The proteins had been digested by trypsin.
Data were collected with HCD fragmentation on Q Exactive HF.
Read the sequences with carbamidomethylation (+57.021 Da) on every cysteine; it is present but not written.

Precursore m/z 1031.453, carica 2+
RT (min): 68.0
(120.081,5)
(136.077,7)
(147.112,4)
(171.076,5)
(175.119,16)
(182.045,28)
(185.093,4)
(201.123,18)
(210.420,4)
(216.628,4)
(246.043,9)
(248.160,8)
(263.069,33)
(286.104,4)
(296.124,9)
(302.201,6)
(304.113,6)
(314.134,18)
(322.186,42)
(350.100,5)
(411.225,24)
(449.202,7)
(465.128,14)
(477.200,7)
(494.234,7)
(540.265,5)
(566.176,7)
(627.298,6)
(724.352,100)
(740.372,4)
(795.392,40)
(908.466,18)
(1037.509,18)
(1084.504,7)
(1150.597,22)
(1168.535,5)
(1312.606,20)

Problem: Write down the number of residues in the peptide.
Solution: The peptide has 18 residues.

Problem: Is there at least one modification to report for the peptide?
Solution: Yes, the peptide bears oxidation on M2.

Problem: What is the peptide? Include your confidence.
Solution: DM(+15.99)SDTSCVLELAPSEYTK [0.99]

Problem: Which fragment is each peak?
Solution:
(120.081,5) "none"
(136.077,7) "imm. Y"
(147.112,4) "y_1"
(171.076,5) "none"
(175.119,16) "none"
(182.045,28) "none"
(185.093,4) "internal PS"
(201.123,18) "none"
(210.420,4) "none"
(216.628,4) "none"
(246.043,9) "none"
(248.160,8) "y_2"
(263.069,33) "b_2"
(286.104,4) "b_3-CH4SO"
(296.124,9) "internal PSE-H2O"
(302.201,6) "none"
(304.113,6) "internal SDT"
(314.134,18) "internal PSE"
(322.186,42) "none"
(350.100,5) "b_3"
(411.225,24) "y_3"
(449.202,7) "none"
(465.128,14) "b_4"
(477.200,7) "internal PSEY"
(494.234,7) "none"
(540.265,5) "y_4"
(566.176,7) "b_5"
(627.298,6) "y_5"
(724.352,100) "y_6"
(740.372,4) "none"
(795.392,40) "y_7"
(908.466,18) "y_8"
(1037.509,18) "y_9"
(1084.504,7) "none"
(1150.597,22) "y_10"
(1168.535,5) "none"
(1312.606,20) "none"

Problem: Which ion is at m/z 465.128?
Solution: mz=465.128; ion=b_4; description=the first 4 residues (DMSD), charge 1+

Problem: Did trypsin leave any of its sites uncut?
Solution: Count: 0.

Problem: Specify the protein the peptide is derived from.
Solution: Glucose-6-phosphate 1-epimerase (PTTT1_LOCUS5331, A0A8J9X038), residues 159 to 176.